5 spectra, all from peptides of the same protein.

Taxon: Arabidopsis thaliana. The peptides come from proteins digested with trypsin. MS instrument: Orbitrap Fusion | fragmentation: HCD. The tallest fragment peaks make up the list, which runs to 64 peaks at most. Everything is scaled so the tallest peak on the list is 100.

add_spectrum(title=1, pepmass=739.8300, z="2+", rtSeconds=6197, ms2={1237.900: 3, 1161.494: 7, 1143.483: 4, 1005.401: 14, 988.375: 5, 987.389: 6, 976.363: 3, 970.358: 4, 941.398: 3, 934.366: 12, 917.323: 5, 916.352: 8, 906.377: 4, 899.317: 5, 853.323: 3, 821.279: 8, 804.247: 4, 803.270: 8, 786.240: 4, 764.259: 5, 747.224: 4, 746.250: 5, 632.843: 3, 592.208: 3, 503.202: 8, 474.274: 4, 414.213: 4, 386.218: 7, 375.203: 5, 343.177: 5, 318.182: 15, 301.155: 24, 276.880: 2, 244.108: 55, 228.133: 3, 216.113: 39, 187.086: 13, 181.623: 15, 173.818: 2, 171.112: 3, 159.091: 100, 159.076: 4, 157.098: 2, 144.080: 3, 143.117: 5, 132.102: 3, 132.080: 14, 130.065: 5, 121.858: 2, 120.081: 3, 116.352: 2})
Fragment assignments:
132.102  y1
143.117  internal GI-CO
157.098  internal VG
159.091  imm(W)
171.112  internal GI
216.113  internal GW-CO
244.108  internal GW
318.182  y2
343.177  internal VGW
375.203  y3
474.274  y4
592.208  b6
746.250  b8-H2O
747.224  b8-NH3
764.259  b8
803.270  b9-H2O
804.247  b9-NH3
821.279  b9
916.352  b10-H2O
934.366  b10
941.398  b11-CH4SO
987.389  b11-H2O
988.375  b11-NH3
1005.401  b11
1143.483  b13-H2O
1161.494  b13
Candidate peptides: {"AGSM(ox)DNGDGIAVGWL": "99%"}

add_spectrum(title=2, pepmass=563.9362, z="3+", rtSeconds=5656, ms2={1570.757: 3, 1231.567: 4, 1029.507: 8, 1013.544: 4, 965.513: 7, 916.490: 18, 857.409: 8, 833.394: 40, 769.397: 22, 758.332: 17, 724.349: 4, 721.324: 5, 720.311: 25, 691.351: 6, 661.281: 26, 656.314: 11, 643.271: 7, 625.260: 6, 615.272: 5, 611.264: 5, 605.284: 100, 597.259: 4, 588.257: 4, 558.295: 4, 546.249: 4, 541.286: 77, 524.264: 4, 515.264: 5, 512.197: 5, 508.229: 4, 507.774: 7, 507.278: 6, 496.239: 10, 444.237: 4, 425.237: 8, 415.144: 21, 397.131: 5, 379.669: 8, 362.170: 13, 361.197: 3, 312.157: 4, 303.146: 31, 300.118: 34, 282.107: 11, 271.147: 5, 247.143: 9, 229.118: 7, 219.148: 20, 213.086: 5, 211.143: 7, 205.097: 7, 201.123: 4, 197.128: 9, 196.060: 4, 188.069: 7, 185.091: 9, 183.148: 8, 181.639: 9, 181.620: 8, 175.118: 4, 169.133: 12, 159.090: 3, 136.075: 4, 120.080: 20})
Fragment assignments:
120.080  imm(F)
159.090  imm(W)
169.133  internal PV-CO
175.118  y1
185.091  internal PS
197.128  internal PV
201.123  internal LD-CO
213.086  internal DP
219.148  a2
229.118  internal LD
247.143  b2
271.147  y4-CH4SO++
282.107  internal DPS-H2O
300.118  internal DPS
303.146  y4++
312.157  internal DPV
361.197  y2
362.170  b3
415.144  internal DPSD
425.237  internal DPVL
444.237  y3-CH4SO
496.239  internal PSDPV
508.229  y3
515.264  y8++
541.286  y4-CH4SO
546.249  b5
588.257  y4-NH3
605.284  y4
643.271  b6-H2O
656.314  y5-CH4SO
661.281  b6
720.311  y5
758.332  b7
769.397  y6-CH4SO
833.394  y6
965.513  y8-CH4SO
1029.507  y8
1231.567  y10
Candidate peptides: {"VFDPSDPVLDPM(ox)WR": "99%"}

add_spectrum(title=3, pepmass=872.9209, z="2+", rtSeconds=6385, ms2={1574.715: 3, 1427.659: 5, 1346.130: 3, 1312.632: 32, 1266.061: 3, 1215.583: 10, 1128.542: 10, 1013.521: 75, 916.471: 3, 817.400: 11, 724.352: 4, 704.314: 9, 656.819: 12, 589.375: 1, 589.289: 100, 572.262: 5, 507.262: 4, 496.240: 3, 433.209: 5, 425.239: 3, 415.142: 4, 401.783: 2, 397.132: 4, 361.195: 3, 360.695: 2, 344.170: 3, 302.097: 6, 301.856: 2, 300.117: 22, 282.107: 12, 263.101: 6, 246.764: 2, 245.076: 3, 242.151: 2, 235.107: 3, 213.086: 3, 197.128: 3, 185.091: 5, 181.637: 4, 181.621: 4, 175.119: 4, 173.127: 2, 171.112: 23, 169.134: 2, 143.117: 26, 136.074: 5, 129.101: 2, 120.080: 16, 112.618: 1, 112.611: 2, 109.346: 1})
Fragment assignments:
120.080  imm(F)
143.117  a2
169.134  internal PV-CO
171.112  b2
175.119  y1
185.091  internal PS
197.128  internal PV
213.086  internal DP
235.107  internal FD-CO
263.101  internal FD
282.107  internal DPS-H2O
300.117  internal DPS
344.170  y2-NH3
361.195  y2
415.142  internal DPSD
425.239  internal DPVL
433.209  b4
496.240  internal PSDPV
507.262  y8++
572.262  y4-NH3
589.289  y4
656.819  y11++
704.314  y5
817.400  y6
916.471  y7
1013.521  y8
1128.542  y9
1215.583  y10
1312.632  y11
1427.659  y12
1574.715  y13
Candidate peptides: {"AVFDPSDPVLDPMWR": "99%"}

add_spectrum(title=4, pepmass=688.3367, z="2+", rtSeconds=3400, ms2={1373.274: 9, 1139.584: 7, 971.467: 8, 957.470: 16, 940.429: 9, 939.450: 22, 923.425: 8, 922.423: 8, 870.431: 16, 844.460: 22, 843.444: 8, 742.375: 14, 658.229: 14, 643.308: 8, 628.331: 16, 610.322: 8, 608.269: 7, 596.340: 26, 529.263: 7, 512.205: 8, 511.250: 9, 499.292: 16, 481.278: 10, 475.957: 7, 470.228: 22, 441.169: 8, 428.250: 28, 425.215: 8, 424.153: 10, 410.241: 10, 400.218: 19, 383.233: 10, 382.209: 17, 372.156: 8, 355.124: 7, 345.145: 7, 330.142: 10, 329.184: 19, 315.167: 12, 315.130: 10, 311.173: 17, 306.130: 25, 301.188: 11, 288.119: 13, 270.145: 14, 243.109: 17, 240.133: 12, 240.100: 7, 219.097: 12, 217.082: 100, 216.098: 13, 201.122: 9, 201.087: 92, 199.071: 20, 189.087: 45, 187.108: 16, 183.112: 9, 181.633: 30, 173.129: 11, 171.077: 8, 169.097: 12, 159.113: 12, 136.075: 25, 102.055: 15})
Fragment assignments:
102.055  imm(E)
159.113  a2
169.097  b2-H2O
187.108  b2
201.087  y2-H2O
216.098  internal SAG
219.097  y2
240.133  b3-H2O
288.119  y3-H2O
306.130  y3
311.173  internal QSL-H2O
315.130  internal AEN
315.167  b4
329.184  internal QSL
330.142  internal NQS
410.241  b5-H2O
428.250  b5
481.278  b6-H2O
499.292  b6
610.322  b7-H2O
628.331  b7
742.375  b8
870.431  b9
939.450  b10-H2O
940.429  b10-NH3
957.470  b10
1139.584  b12-H2O
Candidate peptides: {"VSAGLAENQSLSEA": "99%"}

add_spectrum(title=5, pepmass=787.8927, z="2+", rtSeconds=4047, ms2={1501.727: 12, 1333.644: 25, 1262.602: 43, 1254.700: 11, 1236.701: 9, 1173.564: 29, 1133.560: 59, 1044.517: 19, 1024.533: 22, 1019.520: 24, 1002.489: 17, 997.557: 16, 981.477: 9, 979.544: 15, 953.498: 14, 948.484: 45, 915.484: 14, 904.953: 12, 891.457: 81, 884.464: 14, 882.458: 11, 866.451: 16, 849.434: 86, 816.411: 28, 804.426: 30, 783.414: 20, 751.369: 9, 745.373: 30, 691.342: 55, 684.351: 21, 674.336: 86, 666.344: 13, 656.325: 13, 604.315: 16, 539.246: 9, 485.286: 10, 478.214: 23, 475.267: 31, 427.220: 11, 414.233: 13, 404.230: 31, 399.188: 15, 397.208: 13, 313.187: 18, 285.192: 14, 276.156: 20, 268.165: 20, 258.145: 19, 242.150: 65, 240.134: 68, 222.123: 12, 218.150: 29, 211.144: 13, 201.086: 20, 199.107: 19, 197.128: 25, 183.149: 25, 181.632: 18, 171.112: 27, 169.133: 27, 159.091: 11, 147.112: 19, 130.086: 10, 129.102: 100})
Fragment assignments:
129.102  y1-H2O
130.086  y1-NH3
147.112  y1
159.091  imm(W)
218.150  y2
242.150  b3
285.192  a4
313.187  b4
404.230  y3
475.267  y4
539.246  b6-NH3
604.315  y5
691.342  y6
804.426  y7
891.457  y8
1002.489  y9-NH3
1019.520  y9
1133.560  y10
1262.602  y11
1333.644  y12
Candidate peptides: {"AGLAENQSLSEAWAK": "99%"}

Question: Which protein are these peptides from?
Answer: Photosystem II CP47 reaction center protein (psbB, P56777).

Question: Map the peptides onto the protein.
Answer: AVFDPSDPVLDPMWR (43-57), VFDPSDPVLDPMWR (44-57), VSAGLAENQSLSEA (288-301), AGLAENQSLSEAWAK (290-304), AGSMDNGDGIAVGWL (327-341).

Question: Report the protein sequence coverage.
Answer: 47 of 508 residues; coverage 9%.